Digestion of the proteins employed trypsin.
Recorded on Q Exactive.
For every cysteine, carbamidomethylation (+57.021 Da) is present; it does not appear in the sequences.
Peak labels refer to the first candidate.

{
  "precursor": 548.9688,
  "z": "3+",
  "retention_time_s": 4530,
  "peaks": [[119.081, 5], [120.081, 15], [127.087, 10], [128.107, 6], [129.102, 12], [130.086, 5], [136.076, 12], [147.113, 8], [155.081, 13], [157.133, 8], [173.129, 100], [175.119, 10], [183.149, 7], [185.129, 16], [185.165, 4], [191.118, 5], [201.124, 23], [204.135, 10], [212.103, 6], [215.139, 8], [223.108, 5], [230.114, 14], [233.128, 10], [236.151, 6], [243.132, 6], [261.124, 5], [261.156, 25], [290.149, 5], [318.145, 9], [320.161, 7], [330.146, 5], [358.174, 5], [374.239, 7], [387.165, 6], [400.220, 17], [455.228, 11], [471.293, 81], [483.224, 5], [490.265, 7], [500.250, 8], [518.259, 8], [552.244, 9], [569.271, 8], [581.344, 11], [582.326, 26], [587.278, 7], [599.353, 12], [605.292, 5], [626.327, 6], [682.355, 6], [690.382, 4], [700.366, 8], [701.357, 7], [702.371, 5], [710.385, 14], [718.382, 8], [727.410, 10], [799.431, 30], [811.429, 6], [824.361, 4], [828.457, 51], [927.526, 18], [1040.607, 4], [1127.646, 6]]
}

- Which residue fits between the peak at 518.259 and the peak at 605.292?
  Observed difference: 87.033. Matching residue: serine (S). Residue mass: 87.032.

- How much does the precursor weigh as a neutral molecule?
  It is 1643.885 Da, since (m/z − 1.00728) × 3 gives that value.

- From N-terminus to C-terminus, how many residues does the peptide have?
  16 residues long.

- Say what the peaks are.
  m/z 147.113: y1 +K
m/z 204.135: y2 +G
m/z 261.156: y3 +G
m/z 374.239: y4 +L
m/z 471.293: y5 +P
m/z 236.151: y5++
m/z 599.353: y6 +Q
m/z 727.410: y7 +Q
m/z 828.457: y8 +T
m/z 927.526: y9 +V
m/z 1040.607: y10 +L
m/z 1127.646: y11 +S
m/z 201.124: b2 +SI
m/z 518.259: b5 +GPY
m/z 605.292: b6 +S
m/z 718.382: b7 +L
m/z 129.102: y1-H2O
m/z 130.086: y1-NH3
m/z 582.326: y6-NH3
m/z 710.385: y7-NH3
m/z 811.429: y8-NH3
m/z 500.250: b5-H2O
m/z 587.278: b6-H2O
m/z 700.366: b7-H2O
m/z 799.431: b8-H2O
m/z 173.129: a2
m/z 490.265: a5
m/z 690.382: a7
m/z 127.087: internal GP-CO
m/z 155.081: internal GP
m/z 212.103: internal TQ-H2O
m/z 230.114: internal TQ
m/z 233.128: internal PY-CO
m/z 261.124: internal PY
m/z 318.145: internal GPY
m/z 358.174: internal TQQ
m/z 455.228: internal TQQP
m/z 136.076: Y immonium

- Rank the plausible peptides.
  SIGPYSLVTQQPLGGK (prob. 99%)